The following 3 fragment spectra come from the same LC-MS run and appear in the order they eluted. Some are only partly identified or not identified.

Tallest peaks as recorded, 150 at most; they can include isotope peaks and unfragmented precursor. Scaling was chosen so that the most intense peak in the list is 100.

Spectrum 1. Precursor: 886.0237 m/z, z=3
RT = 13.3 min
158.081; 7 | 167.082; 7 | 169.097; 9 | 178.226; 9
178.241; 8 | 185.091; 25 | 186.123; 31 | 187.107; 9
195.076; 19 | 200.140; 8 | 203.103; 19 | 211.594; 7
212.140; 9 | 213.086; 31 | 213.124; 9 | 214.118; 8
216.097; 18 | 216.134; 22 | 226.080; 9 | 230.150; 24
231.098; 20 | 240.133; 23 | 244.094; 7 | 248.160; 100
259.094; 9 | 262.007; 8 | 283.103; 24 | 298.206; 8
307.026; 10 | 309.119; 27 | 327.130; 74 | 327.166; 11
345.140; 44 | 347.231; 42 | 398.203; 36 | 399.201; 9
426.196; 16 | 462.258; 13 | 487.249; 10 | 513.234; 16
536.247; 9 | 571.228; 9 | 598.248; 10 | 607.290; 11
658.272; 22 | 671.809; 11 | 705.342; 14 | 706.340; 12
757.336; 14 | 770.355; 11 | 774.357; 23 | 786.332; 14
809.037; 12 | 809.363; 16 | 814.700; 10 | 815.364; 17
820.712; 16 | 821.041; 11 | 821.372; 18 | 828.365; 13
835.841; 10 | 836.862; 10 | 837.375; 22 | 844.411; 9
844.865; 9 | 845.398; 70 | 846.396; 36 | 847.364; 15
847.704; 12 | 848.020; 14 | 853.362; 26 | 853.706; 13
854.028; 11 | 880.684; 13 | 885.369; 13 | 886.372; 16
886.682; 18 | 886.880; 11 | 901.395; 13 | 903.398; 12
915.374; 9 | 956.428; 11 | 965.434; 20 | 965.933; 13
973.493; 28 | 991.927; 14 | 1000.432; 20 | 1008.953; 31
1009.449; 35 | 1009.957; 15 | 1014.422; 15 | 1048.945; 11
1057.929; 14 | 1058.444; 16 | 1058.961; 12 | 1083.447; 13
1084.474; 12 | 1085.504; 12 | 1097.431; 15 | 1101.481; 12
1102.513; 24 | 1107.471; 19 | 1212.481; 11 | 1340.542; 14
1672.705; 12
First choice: ETNVSKEDT(+79.97)DQEEKAS(+79.97)NEDVTK, probable, 95%
Identified fragments: 248.160 -> y_2, 327.130 -> b_3-H2O, 845.398 -> y_8-H3PO4, 345.140 -> b_3, 347.231 -> y_3, 846.396 -> y_8-H3PO4 iso1, 186.123 -> NV-CO internal, 213.086 -> b_2-H2O, 973.493 -> y_9-H3PO4, 853.362 -> parent-H3PO4^3, 230.150 -> y_2-H2O, 774.357 -> y_7-H3PO4, 216.134 -> SK internal, 231.098 -> b_2, 1107.471 -> y_19-H3PO4^2, 203.103 -> a_2, 216.097 -> TN internal, 513.234 -> b_5-H2O, 426.196 -> b_4-H2O, 1014.422 -> y_17-H3PO4^2, 1057.929 -> y_18-H3PO4^2, 705.342 -> y_6, 462.258 -> y_4, 706.340 -> y_6 iso1, 1101.481 -> b_10-H3PO4, 903.398 -> b_8, 487.249 -> y_9-H3PO4^2, 536.247 -> y_9^2, 259.094 -> EE internal, 169.097 -> VS-H2O internal, 187.107 -> VS internal, 214.118 -> NV internal, 200.140 -> KA internal, 244.094 -> DQ internal

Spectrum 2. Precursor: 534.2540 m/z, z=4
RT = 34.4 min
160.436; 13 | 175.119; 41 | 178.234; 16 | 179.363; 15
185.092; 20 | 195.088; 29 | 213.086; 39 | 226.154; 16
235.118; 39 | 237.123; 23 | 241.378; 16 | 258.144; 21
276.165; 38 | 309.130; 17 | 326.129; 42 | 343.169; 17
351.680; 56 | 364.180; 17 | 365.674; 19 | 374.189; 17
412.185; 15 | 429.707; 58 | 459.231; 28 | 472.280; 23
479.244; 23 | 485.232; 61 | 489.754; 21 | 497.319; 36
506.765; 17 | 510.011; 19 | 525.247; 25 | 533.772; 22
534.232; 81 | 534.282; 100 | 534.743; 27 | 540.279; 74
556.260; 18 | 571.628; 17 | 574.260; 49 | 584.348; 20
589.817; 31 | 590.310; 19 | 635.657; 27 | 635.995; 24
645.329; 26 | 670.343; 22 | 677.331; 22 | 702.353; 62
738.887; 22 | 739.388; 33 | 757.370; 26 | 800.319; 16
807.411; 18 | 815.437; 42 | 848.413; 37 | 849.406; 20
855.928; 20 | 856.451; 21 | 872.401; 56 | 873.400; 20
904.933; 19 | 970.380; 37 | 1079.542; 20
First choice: MGHPHGLQVTYLKDNS(+79.97)TR, confident, 98%
Identified fragments: 540.279 -> y_9-H3PO4^2, 702.353 -> y_6-H3PO4, 429.707 -> b_8^2, 351.680 -> y_6-H3PO4^2, 574.260 -> y_5-H3PO4, 815.437 -> y_7-H3PO4, 326.129 -> b_3, 175.119 -> y_1, 235.118 -> HP internal, 276.165 -> y_2, 739.388 -> y_13-H3PO4^2 iso1, 589.817 -> y_10-H3PO4^2, 195.088 -> GH internal, 459.231 -> y_4-H3PO4, 479.244 -> b_9^2, 738.887 -> y_13-H3PO4^2, 489.754 -> y_8-H3PO4^2, 855.928 -> y_15-H3PO4^2, 1079.542 -> y_9-H3PO4, 904.933 -> y_15^2, 365.674 -> b_7^2, 807.411 -> y_14-H3PO4^2, 309.130 -> b_6^2, 800.319 -> y_6

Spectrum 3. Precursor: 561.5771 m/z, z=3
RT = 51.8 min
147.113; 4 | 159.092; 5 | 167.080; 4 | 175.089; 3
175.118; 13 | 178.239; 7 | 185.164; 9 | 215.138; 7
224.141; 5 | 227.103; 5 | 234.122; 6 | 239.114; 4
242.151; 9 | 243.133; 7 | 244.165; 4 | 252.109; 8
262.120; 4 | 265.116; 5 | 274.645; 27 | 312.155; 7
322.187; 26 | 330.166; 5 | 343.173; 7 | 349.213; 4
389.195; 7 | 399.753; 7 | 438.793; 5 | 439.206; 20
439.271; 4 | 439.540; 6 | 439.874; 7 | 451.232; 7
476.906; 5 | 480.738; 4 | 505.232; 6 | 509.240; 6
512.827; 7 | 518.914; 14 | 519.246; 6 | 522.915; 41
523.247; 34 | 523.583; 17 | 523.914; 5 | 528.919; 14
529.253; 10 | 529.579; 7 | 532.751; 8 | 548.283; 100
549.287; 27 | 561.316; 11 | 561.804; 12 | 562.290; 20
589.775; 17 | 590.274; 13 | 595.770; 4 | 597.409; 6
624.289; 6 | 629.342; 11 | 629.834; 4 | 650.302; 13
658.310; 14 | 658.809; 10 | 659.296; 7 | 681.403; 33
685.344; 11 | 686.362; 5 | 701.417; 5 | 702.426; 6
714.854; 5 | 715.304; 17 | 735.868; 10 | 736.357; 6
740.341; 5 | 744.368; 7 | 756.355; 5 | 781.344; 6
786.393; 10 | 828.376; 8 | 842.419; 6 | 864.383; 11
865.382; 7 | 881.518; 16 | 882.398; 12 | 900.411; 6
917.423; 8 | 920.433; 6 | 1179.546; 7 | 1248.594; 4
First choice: SS(+79.97)IHNFMTHPEFR, possible, 55%; or S(+79.97)SIHNFMTHPEFR, possible, 45%
Identified fragments for the leading candidate: 548.283 -> y_4, 274.645 -> y_4^2, 549.287 -> y_4 iso1, 322.187 -> y_2, 439.206 -> y_10^3, 589.775 -> y_9^2, 528.919 -> parent-H3PO4^3, 658.310 -> y_10^2, 175.118 -> y_1, 590.274 -> y_9^2 iso1, 685.344 -> y_5, 786.393 -> y_6, 529.253 -> parent-H3PO4^3 iso1, 658.809 -> y_10^2 iso1, 917.423 -> y_7, 532.751 -> y_8^2, 343.173 -> y_5^2, 451.232 -> y_3, 439.874 -> y_10^3 iso2, 439.540 -> y_10^3 iso1, 900.411 -> b_8-H3PO4, 714.854 -> y_11^2

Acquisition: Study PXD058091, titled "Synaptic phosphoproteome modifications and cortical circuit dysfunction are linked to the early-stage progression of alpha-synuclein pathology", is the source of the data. Sample: Mus musculus. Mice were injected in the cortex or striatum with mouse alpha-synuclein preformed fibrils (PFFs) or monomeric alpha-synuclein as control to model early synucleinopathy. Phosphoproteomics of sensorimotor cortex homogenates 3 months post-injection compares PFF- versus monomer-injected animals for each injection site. Experimental condition: strain: C57; material: sensorimotor cortex homogenate; treatment: alpha-synuclein preformed fibrils; time: 3 months post-injection; extract: phosphopeptide enrichment (PolyMAC). The peptides come from proteins digested with trypsin. Acquisition: HCD on Orbitrap Fusion Lumos.